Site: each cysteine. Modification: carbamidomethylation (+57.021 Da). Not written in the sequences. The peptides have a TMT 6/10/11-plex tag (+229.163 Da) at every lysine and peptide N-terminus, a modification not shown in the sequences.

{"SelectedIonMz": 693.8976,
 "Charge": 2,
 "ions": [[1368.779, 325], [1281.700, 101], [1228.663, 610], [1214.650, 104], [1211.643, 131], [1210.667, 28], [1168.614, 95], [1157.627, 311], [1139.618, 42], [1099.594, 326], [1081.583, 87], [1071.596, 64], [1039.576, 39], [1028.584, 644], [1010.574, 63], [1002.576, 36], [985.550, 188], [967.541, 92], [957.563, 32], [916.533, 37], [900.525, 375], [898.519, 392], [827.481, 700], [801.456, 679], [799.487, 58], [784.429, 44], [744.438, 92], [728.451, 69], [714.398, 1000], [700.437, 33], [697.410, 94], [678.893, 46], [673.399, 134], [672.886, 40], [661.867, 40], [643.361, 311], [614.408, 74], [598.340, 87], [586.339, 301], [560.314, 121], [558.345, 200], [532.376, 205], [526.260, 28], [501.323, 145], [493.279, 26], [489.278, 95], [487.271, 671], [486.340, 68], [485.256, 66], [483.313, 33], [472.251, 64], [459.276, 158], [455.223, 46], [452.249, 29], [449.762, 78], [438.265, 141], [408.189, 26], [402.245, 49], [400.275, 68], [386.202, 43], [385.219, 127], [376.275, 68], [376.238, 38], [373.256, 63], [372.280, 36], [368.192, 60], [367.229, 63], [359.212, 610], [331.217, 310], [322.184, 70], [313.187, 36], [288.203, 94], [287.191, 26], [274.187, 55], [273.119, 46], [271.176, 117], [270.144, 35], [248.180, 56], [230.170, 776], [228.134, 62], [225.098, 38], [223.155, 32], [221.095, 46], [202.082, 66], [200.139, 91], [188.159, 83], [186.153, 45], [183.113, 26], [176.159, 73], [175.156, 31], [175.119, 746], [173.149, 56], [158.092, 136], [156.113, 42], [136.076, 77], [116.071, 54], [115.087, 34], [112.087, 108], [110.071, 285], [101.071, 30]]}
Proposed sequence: EQVGALASNIR (confidence 99%)
Intensity explained: 68%; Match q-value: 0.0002; Neutral mass: 1385.781 Da; Order not fixed by the main ion series: none
Peaks accounted for:
m/z 714.398: b5
m/z 230.170: whole tag
m/z 175.119: y1
m/z 827.481: b6
m/z 801.456: y8
m/z 487.271: b2
m/z 1028.584: y10
m/z 359.212: b1
m/z 898.519: b7
m/z 900.525: y9
m/z 1099.594: b9
m/z 643.361: b4
m/z 331.217: a1
m/z 586.339: b3
m/z 558.345: a3
m/z 985.550: b8
m/z 459.276: a2
m/z 158.092: y1-NH3
m/z 673.399: y6
m/z 385.219: y3-NH3
m/z 560.314: y5
m/z 271.176: y2-NH3
m/z 112.087: immonium R-NH3
m/z 489.278: y4
m/z 288.203: y2
m/z 744.438: y7
m/z 967.541: b8-H2O
m/z 200.139: internal-QV-CO
m/z 1081.583: b9-H2O
m/z 202.082: internal-SN
m/z 472.251: y4-NH3
m/z 1071.596: a9
m/z 1010.574: y10-H2O
m/z 228.134: internal-QV
m/z 799.487: a6
m/z 402.245: y3
m/z 273.119: internal-ASN
m/z 784.429: y8-NH3
m/z 386.202: internal-LASN
m/z 313.187: internal-GALA
m/z 101.071: immonium Q

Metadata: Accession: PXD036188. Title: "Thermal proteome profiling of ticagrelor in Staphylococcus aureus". Origin (species): Staphylococcus aureus. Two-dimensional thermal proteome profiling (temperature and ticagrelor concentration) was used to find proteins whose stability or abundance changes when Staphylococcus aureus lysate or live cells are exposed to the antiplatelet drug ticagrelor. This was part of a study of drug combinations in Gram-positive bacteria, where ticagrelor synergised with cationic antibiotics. Sample details: tmt mix: ticagrelor doses and temperatures (2D thermal proteome profiling). Proteins were cut into peptides with trypsin. Instrument: Q Exactive.